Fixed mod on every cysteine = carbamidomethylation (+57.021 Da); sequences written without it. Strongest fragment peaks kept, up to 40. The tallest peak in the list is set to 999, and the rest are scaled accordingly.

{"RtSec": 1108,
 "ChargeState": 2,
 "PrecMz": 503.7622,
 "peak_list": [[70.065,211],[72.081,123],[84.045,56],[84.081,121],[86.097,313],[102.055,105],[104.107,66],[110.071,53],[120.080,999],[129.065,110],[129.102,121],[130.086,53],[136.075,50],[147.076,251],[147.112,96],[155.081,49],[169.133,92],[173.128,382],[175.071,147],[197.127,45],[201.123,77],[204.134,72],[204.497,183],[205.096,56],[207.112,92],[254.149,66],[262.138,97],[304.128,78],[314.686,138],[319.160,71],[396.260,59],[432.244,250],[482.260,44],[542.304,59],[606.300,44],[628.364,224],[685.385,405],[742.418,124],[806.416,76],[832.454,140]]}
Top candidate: SSFGPVGLDK (confident, 99%)
Modifications: none
Elemental formula: C45H71N11O15
Calculated mass: 1005.5131 Da
Error: -3.2 ppm
Source protein: T-complex protein 1 subunit alpha (Tcp1, P11983)
Species: Mus musculus
Observed mass: 1005.510 Da
Order not shown by the fragments: P5-V6, G7-L8
Explained peaks:
147.112: y1
262.138: y2
432.244: y4
628.364: y6
314.686: y6^2
685.385: y7
832.454: y8
175.071: b2
129.102: y1-H2O
130.086: y1-NH3
304.128: b3-H2O
147.076: a2
155.081: internal-GP
169.133: internal-PV-CO
197.127: internal-PV
205.096: internal-FG
254.149: internal-GPV
482.260: internal-PVGLD
70.065: Imm-P
72.081: Imm-V
84.081: Imm-K-NH3
86.097: Imm-L/I
120.080: Imm-F

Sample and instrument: The origin of the sample is Mus musculus. Sample conditions: treatment: anti-DBT antibody pull-down. The digesting enzyme was trypsin. Measured on Q Exactive (HCD).